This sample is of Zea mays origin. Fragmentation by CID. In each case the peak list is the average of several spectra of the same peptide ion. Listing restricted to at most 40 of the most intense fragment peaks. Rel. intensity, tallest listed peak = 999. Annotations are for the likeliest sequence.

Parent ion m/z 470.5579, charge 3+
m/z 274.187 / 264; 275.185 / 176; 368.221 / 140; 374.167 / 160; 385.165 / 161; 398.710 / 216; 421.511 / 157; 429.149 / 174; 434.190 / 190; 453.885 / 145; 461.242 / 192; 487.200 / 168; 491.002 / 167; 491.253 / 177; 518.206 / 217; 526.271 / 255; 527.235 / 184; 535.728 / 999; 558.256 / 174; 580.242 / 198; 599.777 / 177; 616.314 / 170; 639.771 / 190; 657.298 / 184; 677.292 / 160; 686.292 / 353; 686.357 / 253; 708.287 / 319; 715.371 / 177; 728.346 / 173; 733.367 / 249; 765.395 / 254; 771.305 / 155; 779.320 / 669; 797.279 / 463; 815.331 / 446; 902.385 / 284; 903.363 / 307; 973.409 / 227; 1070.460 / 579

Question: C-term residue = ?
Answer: Residue: arginine (R).

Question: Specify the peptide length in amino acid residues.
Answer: Length: 12 residues.

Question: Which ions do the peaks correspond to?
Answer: y2 at 274.19 | y4 at 526.27 | y5 at 686.29 | y6 at 815.33 | y7 at 902.39 | y8 at 973.41 | y8^2 at 487.20 | y9 at 1070.46 | y9^2 at 535.73 | y10^2 at 599.78 | y9-17^2 at 527.24 | b5-17 at 491.25 | b8-17^2 at 434.19 | internal PASE at 385.17

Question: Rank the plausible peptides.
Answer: PNKPASEC[Carbamidomethyl]HDVR
Est. probability: 99%

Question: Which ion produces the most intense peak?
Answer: The ion y9^2 gives the peak at m/z 535.728; it corresponds to the last 9 residues (PASECHDVR), charge 2+.